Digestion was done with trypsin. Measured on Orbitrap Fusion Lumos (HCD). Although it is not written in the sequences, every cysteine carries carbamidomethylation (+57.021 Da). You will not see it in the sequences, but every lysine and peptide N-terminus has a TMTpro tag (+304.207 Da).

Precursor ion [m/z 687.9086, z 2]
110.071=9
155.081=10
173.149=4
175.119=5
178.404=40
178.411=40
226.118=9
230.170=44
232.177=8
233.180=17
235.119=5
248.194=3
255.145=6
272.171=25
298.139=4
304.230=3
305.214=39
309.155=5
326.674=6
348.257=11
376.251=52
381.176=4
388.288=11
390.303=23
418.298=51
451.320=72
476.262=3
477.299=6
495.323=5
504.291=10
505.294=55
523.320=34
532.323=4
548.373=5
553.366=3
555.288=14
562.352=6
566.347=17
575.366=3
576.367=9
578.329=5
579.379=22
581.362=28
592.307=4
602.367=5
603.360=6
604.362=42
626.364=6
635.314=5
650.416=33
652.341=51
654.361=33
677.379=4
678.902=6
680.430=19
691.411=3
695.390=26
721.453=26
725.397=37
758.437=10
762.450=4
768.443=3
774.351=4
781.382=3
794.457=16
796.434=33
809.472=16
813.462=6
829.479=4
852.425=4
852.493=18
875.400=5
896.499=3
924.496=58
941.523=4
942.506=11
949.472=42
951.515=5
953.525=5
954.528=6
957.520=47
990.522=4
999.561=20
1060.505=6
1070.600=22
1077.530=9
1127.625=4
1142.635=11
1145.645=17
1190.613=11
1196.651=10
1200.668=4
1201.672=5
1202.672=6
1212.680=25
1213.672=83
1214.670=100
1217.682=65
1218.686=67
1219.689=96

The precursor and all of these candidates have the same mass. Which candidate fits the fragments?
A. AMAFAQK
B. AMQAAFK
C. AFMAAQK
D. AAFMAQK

Pick C, AFMAAQK. Ion matches (b and y): 9 for A, 4 for B, 12 for C and 8 for D.

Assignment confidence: high, 99%
Annotation:
451.320	y1
579.379	y2
650.416	y3
721.453	y4
852.493	y5
999.561	y6
376.251	b1
523.320	b2
654.361	b3
725.397	b4
796.434	b5
924.496	b6
562.352	y2-17
348.257	a1
495.323	a2
626.364	a3
768.443	a5
896.499	a6
678.902	prec-18^2
305.214	whole tag